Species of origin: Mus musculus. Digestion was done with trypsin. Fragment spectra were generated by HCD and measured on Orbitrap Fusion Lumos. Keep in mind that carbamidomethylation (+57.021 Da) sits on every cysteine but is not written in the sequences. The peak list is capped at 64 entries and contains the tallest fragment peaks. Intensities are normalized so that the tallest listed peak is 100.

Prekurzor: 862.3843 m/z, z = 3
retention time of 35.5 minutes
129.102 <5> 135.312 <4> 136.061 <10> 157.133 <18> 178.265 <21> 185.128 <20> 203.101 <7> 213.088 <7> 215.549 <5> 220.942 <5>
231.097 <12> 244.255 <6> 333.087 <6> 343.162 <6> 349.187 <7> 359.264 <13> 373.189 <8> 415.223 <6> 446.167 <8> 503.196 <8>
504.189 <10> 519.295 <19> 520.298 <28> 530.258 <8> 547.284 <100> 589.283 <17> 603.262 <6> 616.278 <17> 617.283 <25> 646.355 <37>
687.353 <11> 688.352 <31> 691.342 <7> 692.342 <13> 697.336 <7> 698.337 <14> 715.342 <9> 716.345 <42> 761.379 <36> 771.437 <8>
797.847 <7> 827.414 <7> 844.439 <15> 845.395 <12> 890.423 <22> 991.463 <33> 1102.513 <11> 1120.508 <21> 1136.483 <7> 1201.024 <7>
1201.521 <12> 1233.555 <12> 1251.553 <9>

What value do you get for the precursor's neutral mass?
It comes to 2584.131 Da, via (m/z − 1.00728) × 3.

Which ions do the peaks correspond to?
349.187 = y3 | 547.284 = y5 | 646.355 = y6 | 761.379 = y7 | 890.423 = y8 | 991.463 = y9 | 1120.508 = y10 | 1251.553 = y11 | 1136.483 = y20(2+) | 1201.024 = y21(2+) | 185.128 = b2 | 415.223 = b4 | 1233.555 = b11 | 617.283 = b11(2+) | 797.847 = b14(2+) | 530.258 = y5-NH3 | 1102.513 = y10-H2O | 157.133 = a2 | 203.101 = internal ET-CO | 213.088 = internal ET-H2O | 231.097 = internal ET | 1201.521 = y21(2+) 13C

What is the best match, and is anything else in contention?
LAETEETDKSETMETEDVPTSSR - 0.99

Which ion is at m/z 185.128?
m/z 185.128 represents b2, namely the first 2 residues (LA), charge 1+.

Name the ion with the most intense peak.
Peak m/z 547.284 -> y5: the last 5 residues (PTSSR), charge 1+.